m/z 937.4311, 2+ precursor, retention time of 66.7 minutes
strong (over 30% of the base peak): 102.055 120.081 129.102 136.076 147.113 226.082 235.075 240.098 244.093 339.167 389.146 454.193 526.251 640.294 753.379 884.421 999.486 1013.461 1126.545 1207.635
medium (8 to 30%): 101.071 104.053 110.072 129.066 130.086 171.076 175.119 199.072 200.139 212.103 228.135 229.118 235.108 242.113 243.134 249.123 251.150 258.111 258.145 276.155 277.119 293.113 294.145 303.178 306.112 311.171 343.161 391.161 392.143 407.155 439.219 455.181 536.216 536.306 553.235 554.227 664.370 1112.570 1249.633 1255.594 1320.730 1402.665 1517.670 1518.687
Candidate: ENLDFELEMLNSYEK
Reliability: 99%
Could also be: none found
Modifications: none; Monoisotopic mass: 1872.8451 Da; Intensity explained: 59%; Bond coverage: 12 of 14; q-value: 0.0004; Source protein: Tripeptidyl-peptidase 2 (TppII, Q9V6K1); Location: 269-283; Species: Drosophila melanogaster; Order not shown by the fragments: E1-N2, L3-D4
What each peak is: a1 at 102.055; Imm-M at 104.053; Imm-F at 120.081; y1-H2O at 129.102; y1-NH3 at 130.086; Imm-Y at 136.076; y1 at 147.113; int NL-CO at 200.139; b2-H2O at 226.082; int NL at 228.135; int LD at 229.118; int EL at 243.134; b2 at 244.093; int FE-CO at 249.123; y2-H2O at 258.145; y2 at 276.155; int FE at 277.119; int YE at 293.113; b3-H2O at 339.167; int NLD at 343.161; int DFE at 392.143; y3 at 439.219; b4-H2O at 454.193; b4-NH3 at 455.181; y4 at 526.251; y5 at 640.294; y6 at 753.379; y7 at 884.421; y8 at 1013.461; y9 at 1126.545; y10 at 1255.594; y11 at 1402.665

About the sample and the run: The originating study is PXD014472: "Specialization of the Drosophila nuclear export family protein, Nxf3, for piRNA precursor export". Sample from Drosophila melanogaster. For digestion, trypsin was used. The measurements used Q Exactive HF as the mass spectrometer and HCD for fragmentation.